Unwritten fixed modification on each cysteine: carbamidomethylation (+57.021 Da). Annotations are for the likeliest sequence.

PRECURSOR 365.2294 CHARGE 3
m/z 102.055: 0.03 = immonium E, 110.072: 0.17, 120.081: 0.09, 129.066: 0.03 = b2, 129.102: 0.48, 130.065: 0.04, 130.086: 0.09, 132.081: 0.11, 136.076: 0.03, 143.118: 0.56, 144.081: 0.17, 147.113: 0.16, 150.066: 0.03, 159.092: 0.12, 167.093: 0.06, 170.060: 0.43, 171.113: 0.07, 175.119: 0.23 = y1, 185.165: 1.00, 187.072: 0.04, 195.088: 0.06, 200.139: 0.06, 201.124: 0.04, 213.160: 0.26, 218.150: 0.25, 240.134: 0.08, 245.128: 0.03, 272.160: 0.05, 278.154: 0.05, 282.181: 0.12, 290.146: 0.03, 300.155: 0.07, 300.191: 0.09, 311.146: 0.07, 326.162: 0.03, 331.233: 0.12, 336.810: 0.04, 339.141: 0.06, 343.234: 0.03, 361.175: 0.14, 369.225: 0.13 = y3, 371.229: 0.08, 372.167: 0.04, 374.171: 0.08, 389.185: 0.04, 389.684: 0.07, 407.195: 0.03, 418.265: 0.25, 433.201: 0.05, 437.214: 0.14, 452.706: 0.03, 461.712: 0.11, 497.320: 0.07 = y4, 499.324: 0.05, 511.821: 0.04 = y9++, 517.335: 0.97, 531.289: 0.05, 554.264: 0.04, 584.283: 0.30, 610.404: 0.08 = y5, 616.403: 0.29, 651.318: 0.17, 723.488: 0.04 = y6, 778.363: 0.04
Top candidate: AGELLLKPPR
Probability: 0.90
Modifications: none | Elemental formula: C50H88N14O13 | Monoisotopic mass: 1092.6655 Da | Mass error: +0.8 ppm | Intensity explained: 7% | Backbone bonds with an ion: 7 of 9 | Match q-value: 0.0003 | From protein: HTH-type transcriptional regulator Rv3575c (Rv3575c, P96857) | Protein positions: 327-336 | Protein's organism: Mycobacterium tuberculosis | Observed mass: 1092.666 Da

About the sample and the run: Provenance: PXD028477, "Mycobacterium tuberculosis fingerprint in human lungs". Species in the dataset: Homo sapiens and Mycobacterium tuberculosis H37Rv. Sample conditions: material: exhaled breath condensate; extract: total protein, trypsin digest. The protease here was trypsin. Recorded on Q Exactive HF-X.